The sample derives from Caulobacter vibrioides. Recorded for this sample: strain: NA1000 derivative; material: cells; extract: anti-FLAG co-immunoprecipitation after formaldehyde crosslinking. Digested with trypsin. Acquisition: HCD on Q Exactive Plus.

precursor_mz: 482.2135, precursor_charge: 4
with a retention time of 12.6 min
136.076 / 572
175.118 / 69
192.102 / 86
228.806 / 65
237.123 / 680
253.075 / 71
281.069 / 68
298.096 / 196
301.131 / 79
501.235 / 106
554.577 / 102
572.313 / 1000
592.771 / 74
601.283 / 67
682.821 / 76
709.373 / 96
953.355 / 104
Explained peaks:
  175.118 y1 +R
  572.313 y5
  709.373 y6 +H
  601.283 y11²⁺
  682.821 y12²⁺ +Y
  501.235 y13³⁺ +H
  554.577 y14³⁺ +C[Carbamidomethyl]
  592.771 y11-NH3²⁺
  237.123 a2
  298.096 internal-C[Carbamidomethyl]H
  301.131 internal-HY
  136.076 imm. Y
First choice: TYC[Carbamidomethyl]HYGTGNYHPQTAR (90%)
Elemental formula: C83H116N26O26S
Monoisotopic mass: 1924.8275 Da
Mass error: -1.3 ppm
Cleavages seen: 7 of 15
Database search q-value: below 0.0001
Species: Caulobacter vibrioides
Measured neutral mass: 1924.825 Da